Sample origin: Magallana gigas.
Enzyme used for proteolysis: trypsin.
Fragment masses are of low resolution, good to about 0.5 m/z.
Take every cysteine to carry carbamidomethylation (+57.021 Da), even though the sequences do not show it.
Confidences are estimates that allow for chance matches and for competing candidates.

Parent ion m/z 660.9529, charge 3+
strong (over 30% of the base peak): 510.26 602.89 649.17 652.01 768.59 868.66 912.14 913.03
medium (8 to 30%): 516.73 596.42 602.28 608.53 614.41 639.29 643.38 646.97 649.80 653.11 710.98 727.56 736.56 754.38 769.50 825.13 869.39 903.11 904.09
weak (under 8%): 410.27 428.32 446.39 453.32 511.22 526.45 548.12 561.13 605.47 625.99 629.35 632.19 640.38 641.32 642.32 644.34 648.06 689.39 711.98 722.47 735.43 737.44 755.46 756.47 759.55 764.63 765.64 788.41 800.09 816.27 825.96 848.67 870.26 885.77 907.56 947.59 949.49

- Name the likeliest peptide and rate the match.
  SASSLDKPYYDDEGYDR, probability 0.99

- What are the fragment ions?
  446.39 (b5), 453.32 (y3), 510.26 (y4), 511.22 (y4 isotope), 516.73 (y8²⁺), 561.13 (b6), 608.53 (y15³⁺), 614.41 (b11²⁺), 639.29 (y5), 640.38 (y5 isotope), 646.97 (y10²⁺), 689.39 (b7), 710.98 (y11²⁺), 727.56 (b13-H2O²⁺), 736.56 (b13²⁺), 754.38 (y6), 755.46 (y6 isotope), 768.59 (y12²⁺), 825.13 (y13²⁺), 868.66 (y14²⁺), 869.39 (y7), 870.26 (y7 isotope), 904.09 (b16²⁺), 912.14 (y15²⁺), 947.59 (y16²⁺), 949.49 (b9)

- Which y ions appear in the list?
  y3, y4, y5, y6, y7, y8, y10, y11, y12, y13, y14, y15 and y16.

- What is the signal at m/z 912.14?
  You are looking at y15²⁺ at m/z 912.14, which corresponds to the last 15 residues (SSLDKPYYDDEGYDR), charge 2+.

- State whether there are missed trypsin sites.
  The peptide contains none.

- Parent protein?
  Neuroglian (A0A8W8M0R5), residues 1310 to 1326; the same sequence is also encoded elsewhere (other genes: 3).